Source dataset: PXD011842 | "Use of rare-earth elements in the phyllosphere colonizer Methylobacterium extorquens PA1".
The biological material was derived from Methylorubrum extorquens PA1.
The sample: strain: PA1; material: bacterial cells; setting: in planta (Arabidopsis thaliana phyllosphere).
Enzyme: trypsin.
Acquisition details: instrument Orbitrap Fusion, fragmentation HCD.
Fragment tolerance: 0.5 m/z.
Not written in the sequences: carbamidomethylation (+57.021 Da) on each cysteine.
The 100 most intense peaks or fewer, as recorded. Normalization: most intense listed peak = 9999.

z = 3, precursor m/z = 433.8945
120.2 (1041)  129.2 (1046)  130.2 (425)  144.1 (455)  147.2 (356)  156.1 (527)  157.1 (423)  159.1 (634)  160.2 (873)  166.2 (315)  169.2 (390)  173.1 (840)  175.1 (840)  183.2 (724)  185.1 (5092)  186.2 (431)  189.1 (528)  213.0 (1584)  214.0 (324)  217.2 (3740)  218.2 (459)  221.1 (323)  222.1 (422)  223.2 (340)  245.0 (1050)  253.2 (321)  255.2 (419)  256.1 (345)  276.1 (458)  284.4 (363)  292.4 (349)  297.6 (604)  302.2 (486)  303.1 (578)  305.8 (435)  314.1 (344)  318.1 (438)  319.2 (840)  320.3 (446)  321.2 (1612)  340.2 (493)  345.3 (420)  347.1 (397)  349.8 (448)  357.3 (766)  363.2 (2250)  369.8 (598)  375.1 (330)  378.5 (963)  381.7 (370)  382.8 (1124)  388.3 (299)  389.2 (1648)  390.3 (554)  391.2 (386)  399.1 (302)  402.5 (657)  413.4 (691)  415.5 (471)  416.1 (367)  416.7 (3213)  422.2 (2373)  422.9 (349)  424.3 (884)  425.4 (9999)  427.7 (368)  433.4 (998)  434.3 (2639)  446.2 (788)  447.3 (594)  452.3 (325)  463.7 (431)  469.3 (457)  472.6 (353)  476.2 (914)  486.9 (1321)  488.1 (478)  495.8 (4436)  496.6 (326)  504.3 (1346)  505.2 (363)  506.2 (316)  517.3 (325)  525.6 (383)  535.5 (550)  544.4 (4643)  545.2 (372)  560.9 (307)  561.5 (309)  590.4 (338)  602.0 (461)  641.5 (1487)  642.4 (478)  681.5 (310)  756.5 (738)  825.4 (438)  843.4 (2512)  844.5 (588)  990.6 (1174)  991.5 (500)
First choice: VLPFSDHDTLR (confidence 99%)
Mods: none
Formula: C58H90N16O18
Calculated monoisotopic mass: 1298.6619 Da
Precursor error: -0.2 ppm
Share of listed intensity explained: 38%
Cleavages seen: 8 of 10
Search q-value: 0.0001
From protein: UDP-N-acetylmuramoyl-L-alanyl-D-glutamate--2,6-diaminopimelate ligase (murE, A0AAX3WGY6)
Organism: Methylorubrum extorquens
Residues whose order the peaks leave open: V1-L2, T9-L10
Labelled peaks: F immonium (120.2); y1 (175.1); a2 (185.1); b2 (213.0); y5(2+) or b6-H2O(2+) (321.2); y6(2+) (378.5); y3 (389.2); y3+i (390.3); y7(2+) (422.2); y8-H2O(2+) (486.9); y8(2+) (495.8); y4 (504.3); y4+i (505.2); y9(2+) or b5 (544.4); y5 (641.5); y5+i (642.4); y6 (756.5); y7 (843.4); y7+i (844.5); y8 (990.6); y8+i (991.5)